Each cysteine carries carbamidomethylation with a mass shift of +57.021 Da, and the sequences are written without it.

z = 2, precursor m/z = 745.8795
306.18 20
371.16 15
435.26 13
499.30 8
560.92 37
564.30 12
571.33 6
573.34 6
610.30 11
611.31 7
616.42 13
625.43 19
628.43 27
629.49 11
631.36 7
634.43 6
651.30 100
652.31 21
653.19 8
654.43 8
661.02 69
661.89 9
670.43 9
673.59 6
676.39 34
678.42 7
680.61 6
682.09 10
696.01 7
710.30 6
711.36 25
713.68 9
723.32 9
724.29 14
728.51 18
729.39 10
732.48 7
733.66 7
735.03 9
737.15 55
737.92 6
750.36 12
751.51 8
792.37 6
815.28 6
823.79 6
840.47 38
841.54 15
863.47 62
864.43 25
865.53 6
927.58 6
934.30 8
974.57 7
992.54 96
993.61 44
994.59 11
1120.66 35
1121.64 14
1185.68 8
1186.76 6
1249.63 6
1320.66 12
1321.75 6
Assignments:
| m/z | ion |
|---|---|
| 306.18 | y2 |
| 435.26 | y3 |
| 564.30 | y4 |
| 651.30 | y5 |
| 750.36 | y6 |
| 863.47 | y7 |
| 992.54 | y8 |
| 1120.66 | y9 |
| 560.92 | y9^2+ |
| 1249.63 | y10 |
| 625.43 | y10^2+ |
| 1320.66 | y11 |
| 661.02 | y11^2+ |
| 371.16 | b4 |
| 499.30 | b5 |
| 628.43 | b6 |
| 840.47 | b8 |
| 927.58 | b9 |
| 1185.68 | b11 |
| 634.43 | y5-17 |
| 732.48 | y6-18 |
| 974.57 | y8-18 |
| 616.42 | y10-18^2+ |
| 610.30 | b6-18 |
| 737.15 | precursor-18^2+ |
| 629.49 | b6 isotope |
| 652.31 | y5 isotope |
| 841.54 | b8 isotope |
| 864.43 | y7 isotope |
| 993.61 | y8 isotope |
| 1121.64 | y9 isotope |
| 1186.76 | b11 isotope |
| 1321.75 | y11 isotope |
Putative peptide: AVAEKELVSEEMR
Estimated confidence: 99%
Competing matches: -
Modified residues: none; Theoretical neutral mass: 1489.7446 Da; Explained intensity: 74%; Bond coverage: 10 of 12; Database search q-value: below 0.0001; From protein: ATP-dependent helicase/nuclease subunit A (addA, A6QFH8); Location: 841-853; Species: Staphylococcus aureus; Precursor neutral mass: 1489.744 Da

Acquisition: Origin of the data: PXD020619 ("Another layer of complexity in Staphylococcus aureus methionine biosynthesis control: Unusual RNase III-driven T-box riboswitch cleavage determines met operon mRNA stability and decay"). Sampled organism(s): Staphylococcus aureus subsp. aureus str. Newman. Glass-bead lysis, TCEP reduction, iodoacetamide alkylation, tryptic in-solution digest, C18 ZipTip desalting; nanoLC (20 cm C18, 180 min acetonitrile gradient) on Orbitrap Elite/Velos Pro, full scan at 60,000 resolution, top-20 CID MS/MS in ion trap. Sample conditions: strain: Newman; material: cells; medium: chemically defined medium without methionine; treatment: methionine addition after methionine deprivation; dose: 10 mM methionine; time: 240 min after methionine addition; method: Orbitrap Elite, label-free. Protein digestion was performed with trypsin. Fragment ions were generated by CID. Fragment masses are of low resolution, good to about 0.5 m/z.